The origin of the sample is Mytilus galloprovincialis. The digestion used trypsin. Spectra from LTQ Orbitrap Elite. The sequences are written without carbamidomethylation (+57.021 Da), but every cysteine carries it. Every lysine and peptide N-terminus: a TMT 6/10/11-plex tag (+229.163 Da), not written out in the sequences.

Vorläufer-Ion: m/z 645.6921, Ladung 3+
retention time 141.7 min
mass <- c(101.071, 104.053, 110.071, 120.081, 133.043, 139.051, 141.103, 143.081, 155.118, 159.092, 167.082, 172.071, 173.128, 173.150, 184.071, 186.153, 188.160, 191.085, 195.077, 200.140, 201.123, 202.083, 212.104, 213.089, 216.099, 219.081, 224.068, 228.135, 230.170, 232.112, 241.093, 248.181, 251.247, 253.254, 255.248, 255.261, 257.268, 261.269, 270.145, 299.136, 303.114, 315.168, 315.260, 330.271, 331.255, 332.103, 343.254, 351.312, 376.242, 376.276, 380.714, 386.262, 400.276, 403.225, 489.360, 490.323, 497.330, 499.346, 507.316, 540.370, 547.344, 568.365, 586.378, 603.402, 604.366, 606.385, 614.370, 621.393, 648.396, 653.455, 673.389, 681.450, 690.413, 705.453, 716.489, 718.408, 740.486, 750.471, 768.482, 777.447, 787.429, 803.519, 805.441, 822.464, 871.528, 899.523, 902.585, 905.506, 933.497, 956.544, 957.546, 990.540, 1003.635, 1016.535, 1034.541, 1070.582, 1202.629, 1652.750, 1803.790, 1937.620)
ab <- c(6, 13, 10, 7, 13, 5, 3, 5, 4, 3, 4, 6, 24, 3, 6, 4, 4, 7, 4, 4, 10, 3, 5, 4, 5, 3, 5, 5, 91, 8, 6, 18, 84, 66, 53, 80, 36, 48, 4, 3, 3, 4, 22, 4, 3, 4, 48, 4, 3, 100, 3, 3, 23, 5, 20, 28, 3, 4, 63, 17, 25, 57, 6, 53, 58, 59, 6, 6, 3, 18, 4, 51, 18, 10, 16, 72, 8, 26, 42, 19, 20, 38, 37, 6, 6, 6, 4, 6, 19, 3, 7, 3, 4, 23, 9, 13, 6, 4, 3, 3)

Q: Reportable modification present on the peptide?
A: No, none.

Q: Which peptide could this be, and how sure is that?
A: LGPALSMGNCVVMK - high

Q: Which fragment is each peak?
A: 376.276 [y1], 230.170 [cleaved tag], 507.316 [y2], 606.385 [y3], 568.365 [b4], 681.450 [b5], 343.254 [b1], 768.482 [b6], 750.471 [b6-H2O], 400.276 [b2], 315.260 [a1], 653.455 [a5], 540.370 [a4], 104.053 [Imm-M], 133.043 [Imm-C(cam)], 1070.582 [b9], 705.453 [y4], 740.486 [a6], 871.528 [a7], 899.523 [b7], 332.103 [GNC internal], 303.114 [MGN internal], 956.544 [b8], 497.330 [b3]
Probable second peptide in the scan: LFGGNSQTVSLNIK (3+, m/z 646.05): 489.360 [y2], 490.323 [b2], 547.344 [b3], 603.402 [y3], 604.366 [b4], 716.489 [y4], 718.408 [b5], 803.519 [y5], 805.441 [b6], 902.585 [y6], 933.497 [b7], 1003.635 [y7], 1034.541 [b8]